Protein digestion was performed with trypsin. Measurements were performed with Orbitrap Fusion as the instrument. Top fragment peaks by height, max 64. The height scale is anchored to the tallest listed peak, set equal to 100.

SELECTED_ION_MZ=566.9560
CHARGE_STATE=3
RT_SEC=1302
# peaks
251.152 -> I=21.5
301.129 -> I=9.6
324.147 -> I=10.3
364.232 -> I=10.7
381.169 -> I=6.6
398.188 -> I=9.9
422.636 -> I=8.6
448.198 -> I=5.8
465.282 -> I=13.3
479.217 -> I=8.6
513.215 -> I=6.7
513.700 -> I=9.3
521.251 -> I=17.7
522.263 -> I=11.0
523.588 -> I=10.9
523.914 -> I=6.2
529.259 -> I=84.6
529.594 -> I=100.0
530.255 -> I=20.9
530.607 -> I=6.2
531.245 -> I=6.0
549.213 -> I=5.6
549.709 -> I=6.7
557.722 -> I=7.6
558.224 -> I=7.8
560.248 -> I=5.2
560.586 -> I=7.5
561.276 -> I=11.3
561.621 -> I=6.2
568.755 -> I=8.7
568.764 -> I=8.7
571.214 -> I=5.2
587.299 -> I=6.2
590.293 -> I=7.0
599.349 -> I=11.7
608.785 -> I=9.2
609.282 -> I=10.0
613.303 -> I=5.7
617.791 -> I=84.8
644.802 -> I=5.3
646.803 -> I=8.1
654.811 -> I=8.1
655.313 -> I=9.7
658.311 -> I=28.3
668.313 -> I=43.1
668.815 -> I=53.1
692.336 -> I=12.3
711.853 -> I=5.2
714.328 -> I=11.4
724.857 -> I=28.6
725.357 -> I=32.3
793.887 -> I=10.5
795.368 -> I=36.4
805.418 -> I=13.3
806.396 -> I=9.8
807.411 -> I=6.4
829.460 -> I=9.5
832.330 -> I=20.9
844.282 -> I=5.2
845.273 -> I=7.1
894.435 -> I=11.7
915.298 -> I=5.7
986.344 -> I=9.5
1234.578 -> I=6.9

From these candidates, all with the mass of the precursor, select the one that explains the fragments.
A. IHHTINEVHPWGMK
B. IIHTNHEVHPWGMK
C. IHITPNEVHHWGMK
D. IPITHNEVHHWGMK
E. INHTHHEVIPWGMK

Option C, IHITPNEVHHWGMK.

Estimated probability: 99%
Explained peaks: 251.152 -> b2, 364.232 -> b3, 398.188 -> y6 2+, 465.282 -> b4, 521.251 -> y4, 529.259 -> y13 3+, 529.594 -> y13 3+ isotope, 561.276 -> prec-NH3 3+, 608.785 -> y10-H2O 2+, 609.282 -> y10-NH3 2+, 617.791 -> y10 2+, 658.311 -> y5, 668.313 -> y11 2+, 668.815 -> y11 2+ isotope, 714.328 -> int(PNEVHH), 724.857 -> y12 2+, 725.357 -> y12 2+ isotope, 795.368 -> y6, 805.418 -> b7, 894.435 -> y7, 1234.578 -> y10